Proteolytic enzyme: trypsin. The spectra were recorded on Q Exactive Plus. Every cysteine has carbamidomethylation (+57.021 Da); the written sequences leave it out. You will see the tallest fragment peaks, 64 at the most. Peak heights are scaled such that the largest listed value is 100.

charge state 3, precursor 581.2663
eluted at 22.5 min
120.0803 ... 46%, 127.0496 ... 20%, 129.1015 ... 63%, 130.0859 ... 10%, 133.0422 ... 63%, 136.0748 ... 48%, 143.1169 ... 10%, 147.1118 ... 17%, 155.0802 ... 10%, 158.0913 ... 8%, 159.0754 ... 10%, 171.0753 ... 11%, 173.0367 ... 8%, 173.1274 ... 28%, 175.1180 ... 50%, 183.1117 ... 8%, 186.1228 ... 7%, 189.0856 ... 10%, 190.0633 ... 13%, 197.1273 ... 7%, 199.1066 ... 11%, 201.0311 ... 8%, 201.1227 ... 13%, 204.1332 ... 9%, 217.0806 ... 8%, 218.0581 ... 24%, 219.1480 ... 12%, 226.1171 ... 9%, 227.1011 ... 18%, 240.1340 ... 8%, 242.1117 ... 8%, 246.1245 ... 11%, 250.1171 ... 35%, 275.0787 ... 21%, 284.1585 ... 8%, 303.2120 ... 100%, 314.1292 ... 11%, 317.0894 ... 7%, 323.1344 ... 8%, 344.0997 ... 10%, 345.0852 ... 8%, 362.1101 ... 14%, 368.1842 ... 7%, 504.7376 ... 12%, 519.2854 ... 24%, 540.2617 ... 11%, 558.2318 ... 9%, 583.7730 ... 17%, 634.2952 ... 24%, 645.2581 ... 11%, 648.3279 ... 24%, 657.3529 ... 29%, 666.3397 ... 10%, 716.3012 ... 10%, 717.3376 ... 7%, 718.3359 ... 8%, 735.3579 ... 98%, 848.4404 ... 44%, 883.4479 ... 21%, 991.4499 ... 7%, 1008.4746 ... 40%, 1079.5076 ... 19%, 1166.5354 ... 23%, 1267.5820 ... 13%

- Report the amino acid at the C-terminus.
  The residue is arginine (R).

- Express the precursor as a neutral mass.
  The m/z less the proton mass (1.00728), all multiplied by 3, is 1740.777 Da.

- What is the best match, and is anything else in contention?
  CGGSLTSACLSETDKR
Chance of being right: 99%

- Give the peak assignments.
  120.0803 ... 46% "?", 127.0496 ... 20% "?", 129.1015 ... 63% "?", 130.0859 ... 10% "?", 133.0422 ... 63% "a1", 136.0748 ... 48% "?", 143.1169 ... 10% "?", 147.1118 ... 17% "?", 155.0802 ... 10% "?", 158.0913 ... 8% "y1-NH3", 159.0754 ... 10% "internal SA", 171.0753 ... 11% "internal TS-H2O", 173.0367 ... 8% "?", 173.1274 ... 28% "internal SL-CO", 175.1180 ... 50% "y1", 183.1117 ... 8% "internal SL-H2O", 186.1228 ... 7% "?", 189.0856 ... 10% "internal TS", 190.0633 ... 13% "a2", 197.1273 ... 7% "?", 199.1066 ... 11% "?", 201.0311 ... 8% "?", 201.1227 ... 13% "internal SL", 204.1332 ... 9% "?", 217.0806 ... 8% "internal SE", 218.0581 ... 24% "b2", 219.1480 ... 12% "?", 226.1171 ... 9% "?", 227.1011 ... 18% "?", 240.1340 ... 8% "?", 242.1117 ... 8% "?", 246.1245 ... 11% "?", 250.1171 ... 35% "?", 275.0787 ... 21% "b3", 284.1585 ... 8% "?", 303.2120 ... 100% "y2", 314.1292 ... 11% "?", 317.0894 ... 7% "?", 323.1344 ... 8% "?", 344.0997 ... 10% "b4-H2O", 345.0852 ... 8% "?", 362.1101 ... 14% "b4", 368.1842 ... 7% "y6++", 504.7376 ... 12% "y8++", 519.2854 ... 24% "y4", 540.2617 ... 11% "y9++", 558.2318 ... 9% "b6-H2O", 583.7730 ... 17% "y10++", 634.2952 ... 24% "y11++", 645.2581 ... 11% "b7-H2O", 648.3279 ... 24% "y5", 657.3529 ... 29% "?", 666.3397 ... 10% "?", 716.3012 ... 10% "b8-H2O", 717.3376 ... 7% "?", 718.3359 ... 8% "y6-NH3", 735.3579 ... 98% "y6", 848.4404 ... 44% "y7", 883.4479 ... 21% "?", 991.4499 ... 7% "y8-NH3", 1008.4746 ... 40% "y8", 1079.5076 ... 19% "y9", 1166.5354 ... 23% "y10", 1267.5820 ... 13% "y11"

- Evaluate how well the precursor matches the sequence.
  Taking 581.2663 as the calculated m/z, the error equals 0.0 ppm.

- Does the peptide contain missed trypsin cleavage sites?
  Yes, 1: after K15.